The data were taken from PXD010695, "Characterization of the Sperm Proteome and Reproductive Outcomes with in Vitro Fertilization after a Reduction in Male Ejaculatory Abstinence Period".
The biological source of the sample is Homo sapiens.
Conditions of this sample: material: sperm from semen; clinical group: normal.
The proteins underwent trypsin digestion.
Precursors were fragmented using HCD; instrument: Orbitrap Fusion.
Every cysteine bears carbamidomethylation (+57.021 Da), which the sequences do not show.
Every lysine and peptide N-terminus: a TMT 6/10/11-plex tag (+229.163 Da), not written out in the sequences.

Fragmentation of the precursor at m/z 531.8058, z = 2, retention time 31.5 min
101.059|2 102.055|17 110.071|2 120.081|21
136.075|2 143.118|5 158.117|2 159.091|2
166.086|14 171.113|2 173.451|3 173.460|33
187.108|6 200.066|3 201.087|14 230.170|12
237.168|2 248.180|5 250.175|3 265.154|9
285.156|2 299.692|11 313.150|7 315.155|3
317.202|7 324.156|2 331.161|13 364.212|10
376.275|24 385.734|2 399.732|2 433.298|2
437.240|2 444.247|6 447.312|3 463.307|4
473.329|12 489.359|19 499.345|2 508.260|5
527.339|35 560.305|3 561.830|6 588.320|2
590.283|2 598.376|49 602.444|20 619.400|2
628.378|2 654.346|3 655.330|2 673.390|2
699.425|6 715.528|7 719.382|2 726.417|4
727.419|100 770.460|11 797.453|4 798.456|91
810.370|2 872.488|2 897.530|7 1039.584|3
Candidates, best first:
1. SPIAEAVF [99%]
PTMs: only the fixed ones
Calculated mass: 1061.5960 Da
Error: +1.0 ppm
Explained intensity: 60%
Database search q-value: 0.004
From protein: Low molecular weight phosphotyrosine protein phosphatase (ACP1, P24666)
Measured neutral mass: 1061.597 Da
Residues the ladder does not order: P2-I3
Explained peaks: immonium E at 102.055, immonium F at 120.081, int AV-CO at 143.118, y1+ at 166.086, int AV at 171.113, int AE at 201.087, whole tag at 230.170, y2+ at 265.154, b1+ at 317.202, a3+ at 499.345, b3+ at 527.339, b4+ at 598.376, a5+ at 699.425, b5+ at 727.419, a6+ at 770.460, b6+ at 798.456, b7+ at 897.530